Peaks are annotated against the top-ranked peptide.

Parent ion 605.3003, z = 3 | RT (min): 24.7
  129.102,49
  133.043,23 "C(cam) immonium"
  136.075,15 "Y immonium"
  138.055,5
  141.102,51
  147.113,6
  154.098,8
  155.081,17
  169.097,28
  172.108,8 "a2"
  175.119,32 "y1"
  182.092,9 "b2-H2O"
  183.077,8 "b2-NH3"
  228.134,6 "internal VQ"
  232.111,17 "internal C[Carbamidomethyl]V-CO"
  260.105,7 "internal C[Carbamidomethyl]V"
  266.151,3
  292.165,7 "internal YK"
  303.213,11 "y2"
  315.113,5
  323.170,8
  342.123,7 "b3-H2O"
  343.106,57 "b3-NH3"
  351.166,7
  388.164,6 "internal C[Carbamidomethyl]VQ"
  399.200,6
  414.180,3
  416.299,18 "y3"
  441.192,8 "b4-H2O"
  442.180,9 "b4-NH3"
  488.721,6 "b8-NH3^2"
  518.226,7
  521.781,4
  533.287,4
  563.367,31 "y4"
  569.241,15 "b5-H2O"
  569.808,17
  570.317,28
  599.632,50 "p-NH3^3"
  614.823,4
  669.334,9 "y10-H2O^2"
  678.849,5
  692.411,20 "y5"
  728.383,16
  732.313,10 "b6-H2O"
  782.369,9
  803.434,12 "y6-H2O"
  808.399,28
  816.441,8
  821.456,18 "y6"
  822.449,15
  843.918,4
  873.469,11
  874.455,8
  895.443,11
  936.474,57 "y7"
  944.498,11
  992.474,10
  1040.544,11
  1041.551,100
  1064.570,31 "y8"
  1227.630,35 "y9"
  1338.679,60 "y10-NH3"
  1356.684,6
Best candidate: QAC[Carbamidomethyl]VQYKDEEFLKR, near certain, 99%
Chemical formula: C79H124N22O25S
Monoisotopic mass: 1812.8829 Da
Mass error: -2.1 ppm
Share of listed intensity explained: 54%
Cleavages seen: 9 of 13
From protein: DEAD/DEAH box helicase (SMACR_01134, A0A8S8ZM46)
Precursor neutral mass: 1812.879 Da

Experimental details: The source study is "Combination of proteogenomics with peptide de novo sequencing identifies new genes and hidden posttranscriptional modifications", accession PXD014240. Organism: Sordaria macrospora. Proteins were proteolysed with trypsin.